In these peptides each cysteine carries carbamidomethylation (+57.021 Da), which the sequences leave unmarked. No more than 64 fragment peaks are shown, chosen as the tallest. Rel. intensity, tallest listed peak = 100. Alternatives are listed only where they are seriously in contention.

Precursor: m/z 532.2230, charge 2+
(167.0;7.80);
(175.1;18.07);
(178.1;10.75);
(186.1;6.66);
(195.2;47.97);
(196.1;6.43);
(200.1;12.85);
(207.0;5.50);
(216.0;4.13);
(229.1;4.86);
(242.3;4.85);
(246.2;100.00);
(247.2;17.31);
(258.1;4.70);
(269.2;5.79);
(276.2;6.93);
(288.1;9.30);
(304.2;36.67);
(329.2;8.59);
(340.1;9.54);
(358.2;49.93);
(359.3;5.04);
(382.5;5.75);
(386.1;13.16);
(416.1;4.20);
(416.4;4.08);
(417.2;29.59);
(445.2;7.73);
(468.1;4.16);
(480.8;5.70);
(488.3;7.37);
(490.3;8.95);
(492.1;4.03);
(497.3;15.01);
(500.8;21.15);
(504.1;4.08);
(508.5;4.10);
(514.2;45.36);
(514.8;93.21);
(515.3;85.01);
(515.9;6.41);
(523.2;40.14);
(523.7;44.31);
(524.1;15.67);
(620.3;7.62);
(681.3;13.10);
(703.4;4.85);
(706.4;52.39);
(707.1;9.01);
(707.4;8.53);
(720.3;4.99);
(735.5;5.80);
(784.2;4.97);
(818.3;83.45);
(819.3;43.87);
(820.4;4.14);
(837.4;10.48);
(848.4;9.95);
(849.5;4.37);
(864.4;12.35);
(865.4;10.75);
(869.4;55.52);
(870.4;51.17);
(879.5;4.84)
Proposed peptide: GHYSEEDAR (confidence 0.99)
Molecular formula: C43H62N14O18
Mass error: -4.9 ppm
Explained intensity: 45%
Bond coverage: 7 of 8
Annotation:
  246.2 y(2)
  818.3 b(7)
  869.4 y(7)
  706.4 y(6)
  358.2 b(3)
  195.2 b(2)
  819.3 b(7) isotope
  523.2 precursor-H2O++
  417.2 a(4)
  175.1 y(1)
  178.1 b(2)-NH3
  340.1 b(3)-H2O
  490.3 y(4)
  445.2 b(4)
  359.3 b(3) isotope
  703.4 b(6)

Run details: The material is from Prymnesium parvum. Sample details: strain: 12B1; material: lyophilized cell pellet; extract: tryptic peptides (urea/SDS lysate). Proteins were proteolysed with trypsin. Note that the data were acquired on Orbitrap Fusion with CID fragmentation. MS2 resolution: low (0.5 m/z tolerance).